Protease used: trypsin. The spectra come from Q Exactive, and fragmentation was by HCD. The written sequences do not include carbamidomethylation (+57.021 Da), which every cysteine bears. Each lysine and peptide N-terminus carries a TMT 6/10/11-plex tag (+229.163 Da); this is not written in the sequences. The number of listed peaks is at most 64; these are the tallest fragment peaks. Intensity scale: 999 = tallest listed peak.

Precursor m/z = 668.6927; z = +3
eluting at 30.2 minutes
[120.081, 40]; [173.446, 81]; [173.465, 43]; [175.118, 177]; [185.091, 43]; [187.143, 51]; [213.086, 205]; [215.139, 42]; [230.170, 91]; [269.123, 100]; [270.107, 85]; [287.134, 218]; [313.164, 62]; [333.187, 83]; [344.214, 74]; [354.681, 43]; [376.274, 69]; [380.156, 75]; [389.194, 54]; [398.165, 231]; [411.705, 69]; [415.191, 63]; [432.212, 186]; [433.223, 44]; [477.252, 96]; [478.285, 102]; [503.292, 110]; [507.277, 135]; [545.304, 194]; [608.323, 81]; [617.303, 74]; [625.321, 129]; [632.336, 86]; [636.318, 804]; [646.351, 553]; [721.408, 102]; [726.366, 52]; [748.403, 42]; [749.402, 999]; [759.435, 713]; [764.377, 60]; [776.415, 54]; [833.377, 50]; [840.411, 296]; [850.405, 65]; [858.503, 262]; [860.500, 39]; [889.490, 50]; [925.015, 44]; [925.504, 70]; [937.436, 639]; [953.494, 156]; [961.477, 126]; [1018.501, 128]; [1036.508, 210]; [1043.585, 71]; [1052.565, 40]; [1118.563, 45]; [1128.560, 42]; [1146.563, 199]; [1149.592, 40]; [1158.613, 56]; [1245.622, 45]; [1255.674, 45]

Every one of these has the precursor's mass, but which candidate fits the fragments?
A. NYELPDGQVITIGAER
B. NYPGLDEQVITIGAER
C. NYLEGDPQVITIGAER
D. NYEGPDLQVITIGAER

Choice A (NYELPDGQVITIGAER). Per candidate, the matched b and y ions number 16 for A, 12 for B, 13 for C and 13 for D.

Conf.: 99%
Assigned peaks:
- y1, 175.118
- internal PD-CO, 185.091
- internal IT-CO, 187.143
- internal PD, 213.086
- internal IT, 215.139
- whole tag, 230.170
- internal PDG, 270.107
- y2-NH3, 287.134
- b1, 344.214
- internal PDGQ, 398.165
- y4-NH3, 415.191
- b2, 507.277
- y5, 545.304
- a3, 608.323
- b3, 636.318
- y6, 646.351
- a4, 721.408
- b4, 749.402
- y7, 759.435
- y8, 858.503
- b6, 961.477
- b7, 1018.501
- y10, 1043.585
- a8, 1118.563
- b8-H2O, 1128.560
- b8, 1146.563
- y11, 1158.613
- b9, 1245.622
- y12, 1255.674